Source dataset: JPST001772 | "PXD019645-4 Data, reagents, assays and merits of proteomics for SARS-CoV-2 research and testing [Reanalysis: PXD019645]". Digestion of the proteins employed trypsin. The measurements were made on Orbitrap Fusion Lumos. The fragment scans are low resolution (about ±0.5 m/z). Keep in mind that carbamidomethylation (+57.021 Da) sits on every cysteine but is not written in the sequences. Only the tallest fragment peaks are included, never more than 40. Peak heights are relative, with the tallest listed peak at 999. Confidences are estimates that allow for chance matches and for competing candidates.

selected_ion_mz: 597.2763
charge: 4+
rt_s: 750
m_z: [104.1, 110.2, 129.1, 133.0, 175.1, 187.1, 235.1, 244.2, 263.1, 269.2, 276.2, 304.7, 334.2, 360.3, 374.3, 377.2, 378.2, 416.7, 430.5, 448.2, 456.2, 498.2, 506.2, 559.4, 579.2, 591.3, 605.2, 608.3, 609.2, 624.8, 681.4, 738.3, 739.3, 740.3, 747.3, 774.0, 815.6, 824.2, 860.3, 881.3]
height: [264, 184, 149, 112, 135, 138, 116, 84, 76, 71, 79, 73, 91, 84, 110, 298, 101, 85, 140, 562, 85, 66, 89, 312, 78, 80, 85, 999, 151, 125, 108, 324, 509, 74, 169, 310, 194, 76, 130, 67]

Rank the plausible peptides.
  MMDKVEFVHMLNATMCATTR 0.99

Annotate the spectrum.
175.1 [y1 +R]; 276.2 [y2 +T]; 377.2 [y3 +T]; 448.2 [y4 +A]; 608.3 [y5 +C]; 304.7 [y5^2]; 739.3 [y6 +M]; 456.2 [y8^2 +AT]; 263.1 [b2 +MM]; 506.2 [b4 +DK]; 605.2 [b5 +V]; 881.3 [b7 +EF]; 559.4 [b9^2 +VH]; 624.8 [b10^2 +M]; 681.4 [b11^2 +L]; 738.3 [b12^2 +N]; 774.0 [b13^2 +A]; 824.2 [b14^2 +T]; 591.3 [y5-NH3]; 815.6 [b14-H2O^2]; 235.1 [a2]; 104.1 [Imm-M]; 110.2 [Imm-H]; 609.2 [y5 13C]; 740.3 [y6 13C]

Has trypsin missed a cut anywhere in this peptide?
1, on the C-terminal side of K4.

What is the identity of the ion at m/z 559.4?
m/z 559.4: b9^2, the first 9 residues (MMDKVEFVH), charge 2+.

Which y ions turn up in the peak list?
y1, y2, y3, y4, y5, y6 and y8.

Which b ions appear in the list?
b2, b4, b5, b7, b9, b10, b11, b12, b13 and b14.